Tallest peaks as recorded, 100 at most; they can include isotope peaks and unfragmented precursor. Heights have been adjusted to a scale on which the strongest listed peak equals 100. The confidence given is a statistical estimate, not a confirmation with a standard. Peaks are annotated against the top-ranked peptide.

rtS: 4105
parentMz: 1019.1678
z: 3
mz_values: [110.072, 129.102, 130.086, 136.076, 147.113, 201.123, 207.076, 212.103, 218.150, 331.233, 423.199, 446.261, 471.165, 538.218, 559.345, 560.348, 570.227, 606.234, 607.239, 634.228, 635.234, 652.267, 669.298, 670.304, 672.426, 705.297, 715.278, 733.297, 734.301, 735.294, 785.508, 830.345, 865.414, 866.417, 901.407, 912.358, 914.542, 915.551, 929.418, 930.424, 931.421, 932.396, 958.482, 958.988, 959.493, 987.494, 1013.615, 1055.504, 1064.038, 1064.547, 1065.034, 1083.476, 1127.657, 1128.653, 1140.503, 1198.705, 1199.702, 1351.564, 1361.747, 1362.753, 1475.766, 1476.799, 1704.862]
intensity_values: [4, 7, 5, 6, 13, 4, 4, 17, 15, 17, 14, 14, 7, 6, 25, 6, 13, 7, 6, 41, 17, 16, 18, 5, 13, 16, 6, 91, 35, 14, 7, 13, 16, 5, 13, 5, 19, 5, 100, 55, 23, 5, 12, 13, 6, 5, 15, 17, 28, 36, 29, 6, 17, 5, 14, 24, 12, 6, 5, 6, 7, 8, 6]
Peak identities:
110.072: H immonium
129.102: y1-H2O
130.086: y1-NH3
136.076: Y immonium
147.113: y1
201.123: y2-NH3
212.103: int PN
218.150: y2
331.233: y3
423.199: int PGGPN
446.261: y4
471.165: b4
559.345: y5
560.348: y5 iso1
570.227: b5-CH4SO
606.234: a5
634.228: b5
635.234: b5 iso1
669.298: b6-CH4SO
670.304: b6-CH4SO iso1
672.426: y6
705.297: a6
715.278: b6-H2O
733.297: b6
734.301: b6 iso1
785.508: y7
830.345: b7
865.414: b8-CH4SO
866.417: b8-CH4SO iso1
914.542: y8
915.551: y8 iso1
929.418: b8
930.424: b8 iso1
931.421: b8 iso2
958.482: y17²⁺
958.988: y17²⁺ iso1
959.493: y17²⁺ iso2
1013.615: y9
1055.504: y20-NH3²⁺
1064.038: y20²⁺
1064.547: y20²⁺ iso1
1083.476: b10
1127.657: y10
1128.653: y10 iso1
1140.503: b11
1198.705: y11
1199.702: y11 iso1
1361.747: y12
1362.753: y12 iso1
1476.799: y13
1704.862: y15
Suggested sequence: M[+15.9949]ADHYVPVPGGPNNNN[+0.9840]YANVELILDIAK
Confidence in the match: 65%
Next best: M[+15.9949]ADHYVPVPGGPNN[+0.9840]NNYANVELILDIAK 10%; M[+15.9949]ADHYVPVPGGPNNN[+0.9840]NYANVELILDIAK 10%; M[+15.9949]ADHYVPVPGGPN[+0.9840]NNNYANVELILDIAK 5%
The site of the modification is ambiguous.
Species: Mus musculus
Precursor neutral mass: 3054.482 Da

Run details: Material from Mus musculus was analysed. The sample: material: brain lysate; extract: RNA pulldown eluate (biotin elution). The digest was prepared with trypsin. Spectrometer: Q Exactive HF.